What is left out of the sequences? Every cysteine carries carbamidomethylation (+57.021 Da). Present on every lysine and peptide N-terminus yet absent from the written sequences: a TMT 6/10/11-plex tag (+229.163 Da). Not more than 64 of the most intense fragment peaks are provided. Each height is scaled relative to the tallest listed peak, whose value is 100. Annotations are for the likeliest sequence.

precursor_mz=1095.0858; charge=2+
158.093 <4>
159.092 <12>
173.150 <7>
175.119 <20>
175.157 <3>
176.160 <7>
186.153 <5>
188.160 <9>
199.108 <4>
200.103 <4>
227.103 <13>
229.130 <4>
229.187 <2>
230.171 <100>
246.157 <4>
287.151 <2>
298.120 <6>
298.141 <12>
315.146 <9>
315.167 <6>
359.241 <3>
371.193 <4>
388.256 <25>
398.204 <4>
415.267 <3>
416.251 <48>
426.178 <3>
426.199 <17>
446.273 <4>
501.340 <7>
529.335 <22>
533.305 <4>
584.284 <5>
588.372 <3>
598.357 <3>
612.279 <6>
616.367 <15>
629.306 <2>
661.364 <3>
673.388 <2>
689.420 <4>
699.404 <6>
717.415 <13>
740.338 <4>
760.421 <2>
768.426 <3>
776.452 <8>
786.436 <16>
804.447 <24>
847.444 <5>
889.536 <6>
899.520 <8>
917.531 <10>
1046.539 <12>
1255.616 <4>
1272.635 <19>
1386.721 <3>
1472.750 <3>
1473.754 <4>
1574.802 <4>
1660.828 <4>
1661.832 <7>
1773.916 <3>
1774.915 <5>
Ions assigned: {"y1": 175.119, "y2": 246.157, "y3": 359.241, "y4": 446.273, "y5": 533.305, "y6": 661.364, "y7": 847.444, "y9": 1046.539, "y11": 1272.635, "y13": 1472.750, "y15": 1660.828, "y16": 1773.916, "b1": 416.251, "b2": 529.335, "b3": 616.367, "b4": 717.415, "b5": 804.447, "b6": 917.531, "y1-NH3": 158.093, "y2-NH3": 229.130, "y11-NH3": 1255.616, "b3-H2O": 598.357, "b4-H2O": 699.404, "b5-H2O": 786.436, "b6-H2O": 899.520, "a1": 388.256, "a2": 501.340, "a3": 588.372, "a4": 689.420, "a5": 776.452, "a6": 889.536, "int PE-CO": 199.108, "int AQ": 200.103, "int PE": 227.103, "int QW-CO": 287.151, "int PEA": 298.141, "int QW": 315.146, "int PEAQ": 426.199, "int PEAQW": 612.279, "int PEAQWQ": 740.338, "W immonium": 159.092, "cleaved tag": 230.171, "y13 M+1": 1473.754, "y15 M+1": 1661.832, "y16 M+1": 1774.915}
Proposed peptide: WLSTSIPEAQWQSSLAR
How sure: 0.99
PTMs: only the fixed ones; Molecular formula: C96[13C]4H154N25[15N]O29; Precursor error: +4.2 ppm; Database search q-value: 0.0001

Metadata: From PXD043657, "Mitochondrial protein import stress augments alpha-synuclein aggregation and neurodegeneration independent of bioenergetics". Sampled organism(s): Mus musculus. Recorded for this sample: material: spinal cord, Triton X-100 insoluble fraction; extract: 0.5% Triton X-100 insoluble fraction. Protease for the digest: trypsin. Instrument | Orbitrap Fusion Lumos.